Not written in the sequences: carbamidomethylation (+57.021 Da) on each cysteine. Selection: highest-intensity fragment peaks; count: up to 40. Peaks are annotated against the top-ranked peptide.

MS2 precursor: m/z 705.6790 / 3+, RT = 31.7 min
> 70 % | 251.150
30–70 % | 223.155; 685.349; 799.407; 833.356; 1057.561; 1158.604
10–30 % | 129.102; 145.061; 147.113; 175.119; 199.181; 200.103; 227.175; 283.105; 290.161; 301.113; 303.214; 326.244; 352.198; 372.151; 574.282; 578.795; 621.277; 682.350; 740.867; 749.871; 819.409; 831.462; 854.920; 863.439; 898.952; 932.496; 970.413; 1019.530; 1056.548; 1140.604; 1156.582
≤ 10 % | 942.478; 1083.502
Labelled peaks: 175.119 -> y1 | 303.214 -> y2 | 682.350 -> y5 | 819.409 -> y6 | 932.496 -> y7 | 1019.530 -> y8 | 1156.582 -> y9 | 578.795 -> y9++ | 685.349 -> y12++ | 749.871 -> y13++ | 799.407 -> y14++ | 863.439 -> y15++ | 898.952 -> y16++ | 942.478 -> y17++ | 145.061 -> b1 | 740.867 -> y13-H2O++ | 854.920 -> y15-NH3++ | 301.113 -> b3-H2O | 372.151 -> b4-H2O
Rank 1: [Carbamyl]-TSSAQVEGGVHSLHSYEKR
Confidence: 99%
Other contenders: -
Elemental formula: C88H139N29O32; Mass error: +0.5 ppm; Intensity explained: 39%; Protein: Inosine-5'-monophosphate dehydrogenase 2 (IMPDH2, P12268); Measured neutral mass: 2114.015 Da; Order taken from the database: G8-V10, S15-E17

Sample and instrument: The sample material stems from Homo sapiens. Proteolysis was carried out with trypsin. The fragmentation method was HCD.